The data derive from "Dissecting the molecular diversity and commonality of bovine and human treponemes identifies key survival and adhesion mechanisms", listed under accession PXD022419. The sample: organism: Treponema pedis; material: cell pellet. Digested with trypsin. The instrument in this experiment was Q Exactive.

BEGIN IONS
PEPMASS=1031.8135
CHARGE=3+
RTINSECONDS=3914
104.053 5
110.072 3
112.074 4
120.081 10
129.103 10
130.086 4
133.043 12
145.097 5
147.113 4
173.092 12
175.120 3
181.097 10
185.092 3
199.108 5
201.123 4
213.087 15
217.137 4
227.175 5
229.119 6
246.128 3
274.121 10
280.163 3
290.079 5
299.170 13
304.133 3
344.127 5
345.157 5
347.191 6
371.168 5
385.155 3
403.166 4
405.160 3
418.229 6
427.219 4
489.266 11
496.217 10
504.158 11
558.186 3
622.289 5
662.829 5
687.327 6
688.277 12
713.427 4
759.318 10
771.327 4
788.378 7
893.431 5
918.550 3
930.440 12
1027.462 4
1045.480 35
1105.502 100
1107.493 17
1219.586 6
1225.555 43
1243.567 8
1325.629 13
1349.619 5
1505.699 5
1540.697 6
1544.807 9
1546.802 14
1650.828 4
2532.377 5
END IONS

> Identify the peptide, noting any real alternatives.
TAMFVHTAADPTVEC(cam)LMIPDMC(cam)LAAAEK (prob. 0.99)

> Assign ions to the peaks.
1105.502 = y(10) | 1225.555 = b(12)-H2O | 1045.480 = b(10) | 213.087 = int(DP) | 930.440 = b(9) | 133.043 = C(cam) immonium | 688.277 = int(PDMC(cam)LA) | 173.092 = b(2) | 489.266 = y(5) | 504.158 = int(PDMC(cam)) | 120.081 = F immonium | 181.097 = int(PT-H2O) | 274.121 = int(C(cam)L) | 129.103 = y(1)-H2O | 496.217 = y(9)-NH3^2+ | 1243.567 = b(12) | 788.378 = b(7) | 687.327 = b(6) | 418.229 = y(4) | 229.119 = int(VE) | 347.191 = y(3) | 290.079 = int(EC(cam)) | 345.157 = int(C(cam)LA) | 199.108 = int(PT) | 145.097 = a(2) | 104.053 = M immonium | 622.289 = b(12)^2+ | 344.127 = int(PDM) | 893.431 = y(8) | 662.829 = b(13)-H2O^2+ | 1349.619 = y(12) | 147.113 = y(1) | 201.123 = int(TV) | 427.219 = int(PTVE) | 403.166 = int(EC(cam)L) | 1027.462 = b(10)-H2O | 130.086 = y(1)-NH3 | 185.092 = int(DP-CO) | 304.133 = b(3) | 246.128 = int(C(cam)L-CO) | 385.155 = int(EC(cam)L-H2O) | 405.160 = int(C(cam)LM) | 110.072 = H immonium

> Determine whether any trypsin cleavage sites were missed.
Zero missed sites.

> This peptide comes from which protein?
V-type ATP synthase beta chain (atpB, S5ZNT7, Treponema pedis), residues 197 to 224.